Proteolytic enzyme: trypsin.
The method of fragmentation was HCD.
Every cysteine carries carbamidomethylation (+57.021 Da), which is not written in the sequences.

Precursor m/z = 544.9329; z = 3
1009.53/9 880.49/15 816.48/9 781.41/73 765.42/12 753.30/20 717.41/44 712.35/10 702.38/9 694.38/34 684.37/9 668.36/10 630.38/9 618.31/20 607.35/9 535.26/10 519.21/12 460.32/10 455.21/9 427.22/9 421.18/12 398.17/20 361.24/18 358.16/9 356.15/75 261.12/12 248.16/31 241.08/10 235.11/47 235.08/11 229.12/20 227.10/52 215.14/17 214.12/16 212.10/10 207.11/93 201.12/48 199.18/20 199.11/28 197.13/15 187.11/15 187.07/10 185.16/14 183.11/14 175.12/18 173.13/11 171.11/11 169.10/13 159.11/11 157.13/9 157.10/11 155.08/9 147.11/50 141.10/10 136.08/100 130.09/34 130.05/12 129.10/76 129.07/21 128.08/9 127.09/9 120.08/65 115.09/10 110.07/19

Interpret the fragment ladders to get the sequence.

Given a precursor m/z of 544.9329 and a charge of 3+, the neutral mass equals 1631.777 Da.

The y ions, taken from the C-terminus, build up from water plus a proton (19.018):
y1 147.11: +128.09 = K
y2 248.16: +101.05 = T
y3 361.24: +113.08 = L/I
y4 460.32: +99.08 = V
y5 607.35: +147.03 = M(+15.99)
y6 694.38: +87.03 = S
y7 781.41: +87.03 = S
y8 880.49: +99.08 = V
y9 1009.53: +129.04 = E
Beyond the last y ion, up to the whole peptide (MH+): 623.25 = an unread stretch

b series | from N-terminus | start H+ (1.007):
b2 235.11: +234.10 = a gap consistent with A + Y, or F + S, or H + P
b3 398.17: +163.06 = Y
b? 753.30: +355.13 = an unread stretch

b 398.17 plus y 1009.53 differs from the neutral mass plus two protons by 226.09 = a gap consistent with E + P

That gives (234.10 Da)Y(226.09 Da)EVSSM(+15.99)VLTK; these steps do not settle the rest. L is written for L/I.

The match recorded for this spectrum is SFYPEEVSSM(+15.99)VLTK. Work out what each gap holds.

Gap 234.10 -> SF (234.100)
Gap 226.09 -> PE (226.095)
Whole peptide: calculated 1631.775 Da, measured 1631.777.

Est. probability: 99%
Identified fragments: y1 (147.11), y2 (248.16), y3 (361.24), y4 (460.32), y5 (607.35), y6 (694.38), y7 (781.41), y8 (880.49), y9 (1009.53), y11++ (618.31), b2 (235.11), b3 (398.17), b6 (753.30), y1-H2O (129.10), y1-NH3 (130.09), y6-CH4SO (630.38), y7-CH4SO (717.41), y8-CH4SO (816.48), a2 (207.11), internal VS-CO (159.11), internal VS-H2O (169.10), internal VS (187.11), internal LT-H2O (197.13), internal PE-CO (199.11), internal EV-CO (201.12), internal LT (215.14), internal PE (227.10), internal EV (229.12), internal YP (261.12), internal PEE (356.15), internal EEV (358.16), internal VSSM(+15.99) (421.18), internal PEEV (455.21), Imm-F (120.08), Imm-Y (136.08)